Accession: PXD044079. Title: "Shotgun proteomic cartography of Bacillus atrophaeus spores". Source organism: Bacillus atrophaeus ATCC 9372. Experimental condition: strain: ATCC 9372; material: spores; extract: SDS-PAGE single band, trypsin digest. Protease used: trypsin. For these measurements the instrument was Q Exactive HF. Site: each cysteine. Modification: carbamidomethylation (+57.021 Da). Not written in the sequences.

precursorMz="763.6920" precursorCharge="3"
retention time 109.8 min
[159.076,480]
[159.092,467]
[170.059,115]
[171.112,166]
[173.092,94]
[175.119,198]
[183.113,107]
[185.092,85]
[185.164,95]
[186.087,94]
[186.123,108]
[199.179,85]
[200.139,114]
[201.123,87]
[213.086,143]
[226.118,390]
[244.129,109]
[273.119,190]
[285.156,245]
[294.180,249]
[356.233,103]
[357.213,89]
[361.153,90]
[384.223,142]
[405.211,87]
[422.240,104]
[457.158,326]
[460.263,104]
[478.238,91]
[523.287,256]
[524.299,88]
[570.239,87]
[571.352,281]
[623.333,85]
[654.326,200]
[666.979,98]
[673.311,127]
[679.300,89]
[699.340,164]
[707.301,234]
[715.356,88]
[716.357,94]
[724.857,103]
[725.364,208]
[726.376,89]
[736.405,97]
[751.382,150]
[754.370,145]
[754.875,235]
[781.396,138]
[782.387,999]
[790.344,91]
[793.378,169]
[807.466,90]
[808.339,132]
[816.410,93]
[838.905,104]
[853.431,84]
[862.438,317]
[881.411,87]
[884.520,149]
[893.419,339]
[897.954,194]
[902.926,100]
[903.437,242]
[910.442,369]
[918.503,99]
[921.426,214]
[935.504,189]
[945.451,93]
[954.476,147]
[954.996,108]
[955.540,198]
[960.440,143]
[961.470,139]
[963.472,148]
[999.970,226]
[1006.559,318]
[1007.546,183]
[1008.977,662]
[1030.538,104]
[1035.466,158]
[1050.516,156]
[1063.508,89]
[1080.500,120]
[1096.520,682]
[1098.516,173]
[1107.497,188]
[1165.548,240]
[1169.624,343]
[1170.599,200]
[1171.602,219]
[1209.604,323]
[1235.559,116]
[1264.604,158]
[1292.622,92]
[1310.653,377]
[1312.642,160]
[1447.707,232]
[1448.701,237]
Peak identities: b2 = 159.076 | W immonium = 159.092 | b3 = 273.119 | y2 = 294.180 | int. MTQ = 361.153 | y3-NH3 = 405.211 | y3 = 422.240 | int. PDED = 457.158 | y4 = 523.287 | int. PDEDI = 570.239 | y5 = 654.326 | int. PDEDIH = 707.301 | y12-H2O 2+ = 715.356 | y6 = 725.364 | y7 = 782.387 | y8-NH3 = 893.419 | y8 = 910.442 | y16 2+ = 960.440 | y17-H2O 2+ = 999.970 | y17 2+ = 1008.977 | y9 = 1096.520 | y10 = 1209.604 | y11 = 1310.653 | y12 = 1447.707 | y12 13C = 1448.701
Proposed peptides:
1) SANPDEDIHTLWQGAMTQFK - 99%
Modified residues: none
Molecular formula: C100H149N27O33S
Precursor error: +0.4 ppm
Share of listed intensity explained: 41%
Bonds covered: 14 of 19
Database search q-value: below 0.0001
Protein match: Hydrolase (BATR1942_15815, A0ABM5M208)
Protein's organism: Bacillus atrophaeus
Precursor neutral mass: 2288.054 Da
Order taken from the database: S1-A2, D5-I8, F19-K20
Likely co-fragmented peptide: ATALYAQAIYELAK/2 at m/z 763.42, with b2 = 173.092 | b3 = 244.129 | b4 = 357.213 | y9 = 1006.559 | y10 = 1169.624